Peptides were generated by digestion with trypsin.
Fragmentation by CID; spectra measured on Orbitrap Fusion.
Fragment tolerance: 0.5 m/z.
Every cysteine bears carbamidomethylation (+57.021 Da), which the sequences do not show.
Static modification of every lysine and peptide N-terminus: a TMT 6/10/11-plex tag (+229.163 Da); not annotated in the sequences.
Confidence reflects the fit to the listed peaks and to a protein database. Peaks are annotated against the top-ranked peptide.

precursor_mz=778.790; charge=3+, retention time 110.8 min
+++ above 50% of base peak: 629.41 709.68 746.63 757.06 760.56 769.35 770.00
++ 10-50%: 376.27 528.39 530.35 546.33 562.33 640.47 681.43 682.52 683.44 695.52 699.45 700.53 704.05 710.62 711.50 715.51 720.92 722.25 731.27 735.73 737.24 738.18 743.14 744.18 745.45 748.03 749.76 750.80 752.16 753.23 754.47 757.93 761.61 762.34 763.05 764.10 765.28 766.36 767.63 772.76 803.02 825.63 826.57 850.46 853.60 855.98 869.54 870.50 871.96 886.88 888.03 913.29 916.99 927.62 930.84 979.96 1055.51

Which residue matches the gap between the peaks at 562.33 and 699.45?
Spacing 137.12 -> histidine (H), residue mass 137.06.

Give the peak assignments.
376.27 y1, 562.33 y3, 699.45 y4, 869.54 y6, 853.60 y14++, 530.35 b3, 629.41 b4, 1055.51 b8, 886.88 b15++, 979.96 b17++, 681.43 y4-H2O, 640.47 y10++ or y16+++, 870.50 y6 isotope

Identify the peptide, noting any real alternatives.
SVNVPSNQPSLLGLHSVK
Est. probability: 0.99
Could also be: none

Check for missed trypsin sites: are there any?
It has none.

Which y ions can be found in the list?
y1, y3, y4, y6 and y14.

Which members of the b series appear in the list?
b3, b4, b8, b15 and b17.

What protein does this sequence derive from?
E3 ubiquitin-protein ligase MARCHF3 (MARCHF3, Q86UD3), residues 228 to 245.